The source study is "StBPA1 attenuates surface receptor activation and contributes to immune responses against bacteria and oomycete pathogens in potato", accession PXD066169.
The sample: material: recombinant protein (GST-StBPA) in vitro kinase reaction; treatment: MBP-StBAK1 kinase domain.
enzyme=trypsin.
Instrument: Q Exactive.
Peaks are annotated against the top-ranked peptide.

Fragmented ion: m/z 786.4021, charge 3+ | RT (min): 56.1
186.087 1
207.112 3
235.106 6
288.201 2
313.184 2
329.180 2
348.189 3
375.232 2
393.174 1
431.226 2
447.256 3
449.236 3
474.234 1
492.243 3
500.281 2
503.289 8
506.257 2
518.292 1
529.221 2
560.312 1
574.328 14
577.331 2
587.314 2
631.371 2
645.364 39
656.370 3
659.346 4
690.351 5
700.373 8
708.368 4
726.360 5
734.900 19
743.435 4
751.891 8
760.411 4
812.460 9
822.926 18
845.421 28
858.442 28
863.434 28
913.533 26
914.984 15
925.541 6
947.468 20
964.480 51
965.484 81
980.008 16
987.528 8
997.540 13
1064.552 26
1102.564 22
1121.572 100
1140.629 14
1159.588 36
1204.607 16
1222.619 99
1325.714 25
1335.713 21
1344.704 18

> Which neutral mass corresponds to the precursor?
Multiplying (m/z − 1.00728) by 3 gives a neutral mass of 2356.184 Da.

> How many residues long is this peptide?
24 residues in total.

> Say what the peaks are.
y5+	447.26
y6+ +A	518.29
y7+ +L	631.37
y8+ +E	760.41
y10+ +VQ	987.53
y11+ +D	1102.56
y12+ +G	1159.59
y13+ +K(cam)	1344.70
y14++ +A	708.37
y15++ +S	751.89
y17++ +AA	822.93
y18++ +A	858.44
y19++ +L	914.98
b5+	529.22
y6-H2O+	500.28
b15-H2O++	726.36
b19-NH3++	947.47

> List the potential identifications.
{"GDVQELAAASAK(cam)GDVQELAAASAK": "90%"}

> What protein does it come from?
RRM domain-containing protein (KY290_030264, A0ABQ7UN42), residues 271 to 294; number of other genes with the same peptide: 1.